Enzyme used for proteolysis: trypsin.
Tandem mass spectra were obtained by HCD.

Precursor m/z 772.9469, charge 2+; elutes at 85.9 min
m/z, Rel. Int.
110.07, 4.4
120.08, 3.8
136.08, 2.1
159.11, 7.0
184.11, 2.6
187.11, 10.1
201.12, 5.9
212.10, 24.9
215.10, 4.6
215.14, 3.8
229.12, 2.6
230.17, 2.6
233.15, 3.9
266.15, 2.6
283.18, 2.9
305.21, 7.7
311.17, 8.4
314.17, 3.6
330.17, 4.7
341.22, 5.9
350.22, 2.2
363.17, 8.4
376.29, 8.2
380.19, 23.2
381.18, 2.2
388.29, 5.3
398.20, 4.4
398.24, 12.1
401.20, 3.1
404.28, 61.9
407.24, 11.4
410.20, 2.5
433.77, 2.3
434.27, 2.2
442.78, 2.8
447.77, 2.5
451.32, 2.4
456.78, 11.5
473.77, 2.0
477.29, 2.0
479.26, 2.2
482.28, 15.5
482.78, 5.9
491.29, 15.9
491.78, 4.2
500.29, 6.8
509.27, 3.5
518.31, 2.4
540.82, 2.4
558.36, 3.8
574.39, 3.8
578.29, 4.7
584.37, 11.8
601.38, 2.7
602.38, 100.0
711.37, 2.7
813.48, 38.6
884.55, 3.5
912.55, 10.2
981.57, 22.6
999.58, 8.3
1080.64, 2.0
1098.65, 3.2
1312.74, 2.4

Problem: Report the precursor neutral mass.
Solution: Neutral mass: 1543.879 Da; formula: (m/z − 1.00728) × 2.

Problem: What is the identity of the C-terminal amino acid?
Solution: That is threonine (T).

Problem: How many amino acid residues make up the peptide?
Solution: Peptide length = 12 residues.

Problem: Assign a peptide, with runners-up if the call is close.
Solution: [TMTpro]-VPTPNVSVVDLT, confident, 99%

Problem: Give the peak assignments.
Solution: b3 (602.38), b1 (404.28), b5 (813.48), PN internal (212.10), b7-H2O (981.57), b3-H2O (584.37), b6 (912.55), VS internal (187.11), PNV internal (311.17), b7 (999.58), a1 (376.29), whole tag (305.21), VS-CO internal (159.11), DL-CO internal (201.12), y3-H2O (330.17), VD internal (215.10), PNVS internal (398.20), y2 (233.15), a3 (574.39), y2-H2O (215.14), VVD internal (314.17), a6 (884.55), PTPNV internal (509.27), b8 (1098.65), SVVD internal (401.20), DL internal (229.12), PN-CO internal (184.11), PTPN internal (410.20), b10 (1312.74), b8-H2O (1080.64)